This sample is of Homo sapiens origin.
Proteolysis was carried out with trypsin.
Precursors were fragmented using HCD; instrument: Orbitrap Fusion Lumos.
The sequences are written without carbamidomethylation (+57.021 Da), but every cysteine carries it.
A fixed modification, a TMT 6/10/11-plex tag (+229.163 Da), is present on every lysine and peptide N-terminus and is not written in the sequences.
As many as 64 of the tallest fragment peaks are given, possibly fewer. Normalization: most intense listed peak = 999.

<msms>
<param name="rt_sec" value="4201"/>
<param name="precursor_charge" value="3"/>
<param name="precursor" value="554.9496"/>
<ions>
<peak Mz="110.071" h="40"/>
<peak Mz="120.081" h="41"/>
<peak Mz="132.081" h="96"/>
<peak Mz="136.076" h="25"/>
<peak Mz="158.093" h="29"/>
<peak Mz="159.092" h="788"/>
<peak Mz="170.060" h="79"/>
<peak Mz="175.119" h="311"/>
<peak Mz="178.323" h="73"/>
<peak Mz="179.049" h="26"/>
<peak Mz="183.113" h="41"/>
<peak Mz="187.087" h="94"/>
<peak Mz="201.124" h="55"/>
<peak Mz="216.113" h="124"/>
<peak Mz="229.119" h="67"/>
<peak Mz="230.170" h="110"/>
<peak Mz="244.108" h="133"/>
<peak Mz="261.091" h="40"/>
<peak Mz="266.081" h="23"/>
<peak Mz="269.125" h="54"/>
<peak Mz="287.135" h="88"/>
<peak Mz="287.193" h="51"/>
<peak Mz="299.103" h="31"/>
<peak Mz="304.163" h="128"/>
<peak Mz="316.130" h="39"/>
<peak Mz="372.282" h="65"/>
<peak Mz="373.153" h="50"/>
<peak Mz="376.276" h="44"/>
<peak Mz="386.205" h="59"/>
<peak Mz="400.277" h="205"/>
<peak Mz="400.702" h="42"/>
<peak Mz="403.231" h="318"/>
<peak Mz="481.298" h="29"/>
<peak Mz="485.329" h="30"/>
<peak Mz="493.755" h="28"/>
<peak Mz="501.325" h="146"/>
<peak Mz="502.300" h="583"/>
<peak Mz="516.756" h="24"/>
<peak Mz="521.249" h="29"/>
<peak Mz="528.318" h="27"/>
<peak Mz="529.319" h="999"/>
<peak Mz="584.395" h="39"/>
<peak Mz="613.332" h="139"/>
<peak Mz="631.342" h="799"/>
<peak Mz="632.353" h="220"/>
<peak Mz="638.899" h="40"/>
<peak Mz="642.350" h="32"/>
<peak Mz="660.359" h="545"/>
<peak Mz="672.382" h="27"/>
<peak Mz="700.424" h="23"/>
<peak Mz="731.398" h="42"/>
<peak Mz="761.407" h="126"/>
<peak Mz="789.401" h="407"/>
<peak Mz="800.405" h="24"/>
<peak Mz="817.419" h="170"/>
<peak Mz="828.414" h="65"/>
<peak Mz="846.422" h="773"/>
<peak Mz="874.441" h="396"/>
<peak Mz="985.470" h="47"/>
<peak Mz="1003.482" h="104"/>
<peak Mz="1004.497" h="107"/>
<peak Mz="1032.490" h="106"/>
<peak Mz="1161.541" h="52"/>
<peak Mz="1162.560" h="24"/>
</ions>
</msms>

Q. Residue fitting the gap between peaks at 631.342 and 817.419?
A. The observed gap, 186.077, agrees with the residue mass of tryptophan (W), 186.079.

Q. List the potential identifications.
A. GLEMEGWEVVER, confident

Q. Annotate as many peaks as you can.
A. 175.119 y1, 304.163 y2, 403.231 y3, 502.300 y4, 631.342 y5, 817.419 y6, 874.441 y7, 1003.482 y8, 287.193 b1, 400.277 b2, 529.319 b3, 660.359 b4, 789.401 b5, 846.422 b6, 1161.541 b8, 158.093 y1-NH3, 287.135 y2-NH3, 386.205 y3-NH3, 613.332 y5-H2O, 800.405 y6-NH3, 400.702 y6-NH3++, 985.470 y8-H2O, 642.350 b4-H2O, 828.414 b6-H2O, 372.282 a2, 501.325 a3, 761.407 a5, 201.124 internal-EV-CO, 216.113 internal-GW-CO, 229.119 internal-EV, 244.108 internal-GW, 261.091 internal-EM, 316.130 internal-WE, 373.153 internal-EGW, 159.092 immonium W, 230.170 cleaved tag

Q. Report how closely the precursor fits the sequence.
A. The calculated m/z equals 554.9501; accordingly, the error equals -1.0 ppm.

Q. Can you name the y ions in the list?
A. y1, y2, y3, y4, y5, y6, y7 and y8.

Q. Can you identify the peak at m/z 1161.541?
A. The ion at m/z 1161.541 is b8, corresponding to the first 8 residues (GLEMEGWE), charge 1+.